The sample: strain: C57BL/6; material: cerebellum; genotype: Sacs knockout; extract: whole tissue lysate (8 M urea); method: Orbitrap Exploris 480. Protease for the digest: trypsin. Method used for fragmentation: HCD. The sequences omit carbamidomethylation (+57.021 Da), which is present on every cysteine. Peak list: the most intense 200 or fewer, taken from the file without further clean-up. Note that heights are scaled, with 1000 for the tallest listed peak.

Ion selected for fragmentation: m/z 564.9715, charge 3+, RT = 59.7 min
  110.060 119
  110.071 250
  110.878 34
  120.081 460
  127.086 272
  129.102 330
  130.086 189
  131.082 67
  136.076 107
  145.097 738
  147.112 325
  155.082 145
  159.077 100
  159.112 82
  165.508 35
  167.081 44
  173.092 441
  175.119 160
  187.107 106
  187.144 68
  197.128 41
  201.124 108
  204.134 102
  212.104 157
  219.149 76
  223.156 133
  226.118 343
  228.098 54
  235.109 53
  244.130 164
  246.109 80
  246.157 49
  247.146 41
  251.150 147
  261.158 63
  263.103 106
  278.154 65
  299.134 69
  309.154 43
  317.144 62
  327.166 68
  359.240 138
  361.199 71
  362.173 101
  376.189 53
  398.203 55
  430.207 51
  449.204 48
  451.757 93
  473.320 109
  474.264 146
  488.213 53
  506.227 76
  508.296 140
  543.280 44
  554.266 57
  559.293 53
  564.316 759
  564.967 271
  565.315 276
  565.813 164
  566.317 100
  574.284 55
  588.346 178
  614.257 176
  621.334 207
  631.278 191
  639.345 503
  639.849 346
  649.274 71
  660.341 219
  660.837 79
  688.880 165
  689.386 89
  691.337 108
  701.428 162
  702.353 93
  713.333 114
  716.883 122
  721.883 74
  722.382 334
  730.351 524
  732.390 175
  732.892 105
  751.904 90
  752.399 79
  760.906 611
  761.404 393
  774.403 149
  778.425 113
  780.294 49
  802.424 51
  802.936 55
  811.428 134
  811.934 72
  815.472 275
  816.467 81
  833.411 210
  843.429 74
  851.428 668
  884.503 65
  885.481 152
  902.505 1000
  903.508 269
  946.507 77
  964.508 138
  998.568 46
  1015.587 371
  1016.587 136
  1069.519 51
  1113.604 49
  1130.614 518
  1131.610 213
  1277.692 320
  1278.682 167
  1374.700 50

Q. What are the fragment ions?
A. y1 +K = 147.11 | y2 +G = 204.13 | y3++ +L = 159.11 | y4 +R = 473.32 | y5 +D = 588.35 | y6 +L = 701.43 | y7 +N = 815.47 | y8 +S = 902.51 | y8++ = 451.76 | y9 +I = 1015.59 | y9++ = 508.30 | y10 +D = 1130.61 | y11 +F = 1277.69 | y11++ = 639.35 | y12++ +V = 688.88 | y13++ +S = 732.39 | y14++ +G = 760.91 | y15++ +T = 811.43 | b2 +AT = 173.09 | b4 +GS = 317.14 | y1-H2O = 129.10 | y1-NH3 = 130.09 | y2-NH3 = 187.11 | y8-NH3 = 885.48 | y9-NH3 = 998.57 | y14-H2O++ = 751.90 | y15-H2O++ = 802.42 | b2-H2O = 155.08 | b3-H2O = 212.10 | b4-H2O = 299.13 | b5-H2O = 398.20 | a2 = 145.10 | parent-NH3+++ = 559.29 | parent+++ = 564.97 | internal TG-CO = 131.08 | internal TG = 159.08 | internal IS = 201.12 | internal VF-CO = 219.15 | internal GSV-H2O = 226.12 | internal TGS-H2O = 228.10 | internal FD-CO = 235.11 | internal GSV = 244.13 | internal TGS = 246.11 | internal VF = 247.15 | internal FD = 263.10 | internal VFD = 362.17 | internal FDI = 376.19 | internal SVFD = 449.20 | imm. F = 120.08 | y11++ isotope = 639.85 | y12++ isotope = 689.39 | y13++ isotope = 732.89 | y14++ isotope = 761.40 | y15++ isotope = 811.93 | y7 isotope = 816.47 | y8 isotope = 903.51 | y9 isotope = 1016.59 | y10 isotope = 1131.61

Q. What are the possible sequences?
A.
* ATGSVFDISNLDRLGK, fairly confident, 90%

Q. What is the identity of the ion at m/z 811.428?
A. That peak, m/z 811.428, is y15++: the last 15 residues (TGSVFDISNLDRLGK), charge 2+.